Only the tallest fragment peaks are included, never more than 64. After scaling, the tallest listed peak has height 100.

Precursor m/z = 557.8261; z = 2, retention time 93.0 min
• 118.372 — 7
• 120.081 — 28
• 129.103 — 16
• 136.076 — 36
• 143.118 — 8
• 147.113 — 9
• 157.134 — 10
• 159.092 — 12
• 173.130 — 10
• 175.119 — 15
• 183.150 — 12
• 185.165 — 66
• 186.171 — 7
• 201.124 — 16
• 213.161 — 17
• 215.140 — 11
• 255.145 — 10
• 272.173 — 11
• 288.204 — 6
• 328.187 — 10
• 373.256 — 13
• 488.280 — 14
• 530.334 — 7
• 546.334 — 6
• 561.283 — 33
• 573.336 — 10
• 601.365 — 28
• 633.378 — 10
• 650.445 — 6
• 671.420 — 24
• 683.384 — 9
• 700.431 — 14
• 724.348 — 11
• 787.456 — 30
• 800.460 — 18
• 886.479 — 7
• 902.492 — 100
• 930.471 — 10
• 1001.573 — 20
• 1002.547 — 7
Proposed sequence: LVDSVLDVVR (confident)
PTMs: none; Molecular formula: C49H87N13O16; Error: -1.5 ppm; Explained intensity: 47%; Backbone bonds with an ion: 8 of 9; Cleavage: one end was not made by the enzyme; Order taken from the database: none
Peak identities: 902.492 = y8+; 185.165 = a2+; 787.456 = y7+; 601.365 = y5+; 1001.573 = y9+; 213.161 = b2+; 175.119 = y1+; 488.280 = y4+; 700.431 = y6+; 373.256 = y3+; 328.187 = b3+

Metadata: The sample was prepared from Mus musculus. The digest was prepared with trypsin. The mass spectrometer used was Orbitrap Exploris 480, with HCD as the fragmentation method.